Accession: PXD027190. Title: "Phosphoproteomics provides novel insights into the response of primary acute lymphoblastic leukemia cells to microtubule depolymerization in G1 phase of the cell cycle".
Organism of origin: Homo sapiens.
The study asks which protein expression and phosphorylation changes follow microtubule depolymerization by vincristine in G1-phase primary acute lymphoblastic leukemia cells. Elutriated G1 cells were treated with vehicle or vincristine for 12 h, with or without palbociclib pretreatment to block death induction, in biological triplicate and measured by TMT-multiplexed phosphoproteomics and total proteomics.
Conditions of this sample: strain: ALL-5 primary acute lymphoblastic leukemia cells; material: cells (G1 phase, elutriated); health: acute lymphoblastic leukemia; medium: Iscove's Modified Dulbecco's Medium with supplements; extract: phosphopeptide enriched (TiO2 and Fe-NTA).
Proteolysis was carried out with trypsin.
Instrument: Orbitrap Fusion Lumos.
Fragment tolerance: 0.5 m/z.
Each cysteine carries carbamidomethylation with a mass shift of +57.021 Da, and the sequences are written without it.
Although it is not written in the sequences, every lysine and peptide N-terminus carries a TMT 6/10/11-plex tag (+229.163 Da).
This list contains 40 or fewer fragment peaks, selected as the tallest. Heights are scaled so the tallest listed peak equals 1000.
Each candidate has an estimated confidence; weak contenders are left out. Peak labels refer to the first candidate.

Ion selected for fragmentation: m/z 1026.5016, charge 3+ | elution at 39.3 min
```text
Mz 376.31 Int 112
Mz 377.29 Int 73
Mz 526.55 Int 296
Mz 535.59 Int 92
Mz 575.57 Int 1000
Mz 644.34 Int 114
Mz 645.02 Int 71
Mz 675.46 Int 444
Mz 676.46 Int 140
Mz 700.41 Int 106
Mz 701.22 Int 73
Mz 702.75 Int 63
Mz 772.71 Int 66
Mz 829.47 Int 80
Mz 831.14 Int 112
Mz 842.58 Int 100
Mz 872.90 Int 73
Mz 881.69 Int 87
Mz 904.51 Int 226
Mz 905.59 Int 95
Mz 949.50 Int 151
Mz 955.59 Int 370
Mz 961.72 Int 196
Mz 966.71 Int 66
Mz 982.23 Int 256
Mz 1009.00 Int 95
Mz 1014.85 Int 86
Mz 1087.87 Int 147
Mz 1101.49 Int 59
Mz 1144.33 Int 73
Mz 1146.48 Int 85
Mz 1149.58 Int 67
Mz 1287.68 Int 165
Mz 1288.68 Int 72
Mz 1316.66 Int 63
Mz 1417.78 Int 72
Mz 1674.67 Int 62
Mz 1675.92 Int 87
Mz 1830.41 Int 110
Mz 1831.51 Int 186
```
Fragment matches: y1+ 376.31 | y8-H3PO4++ 526.55 | y8++ 575.57 | y4+ 675.46 | y4+ M+1 676.46 | b11-H2O++ 700.41 | y12++ 831.14 | y5+ 842.58 | b14++ 881.69 | b6+ 904.51 | b6+ M+1 905.59 | y6+ 955.59 | y15++ 966.71 | y16-H3PO4++ 982.23 | y17++ 1087.87 | y8+ 1149.58 | b10-NH3+ 1287.68 | b10-NH3+ M+1 1288.68 | y9+ 1316.66 | b11+ 1417.78 | y13-H3PO4+ 1675.92
Sequences that fit:
1. TPS(+79.97)PLVLEGTIEQSS(+79.97)PPLS(+79.97)PTTK (0.45)
2. T(+79.97)PSPLVLEGTIEQSS(+79.97)PPLS(+79.97)PTTK (0.30)
3. TPS(+79.97)PLVLEGTIEQS(+79.97)SPPLS(+79.97)PTTK (0.05)
4. TPS(+79.97)PLVLEGT(+79.97)IEQSSPPLS(+79.97)PTTK (0.05)
Source protein: Lymphocyte-specific protein 1 (LSP1, P33241)
Organism: Homo sapiens
Neutral mass: 3076.483 Da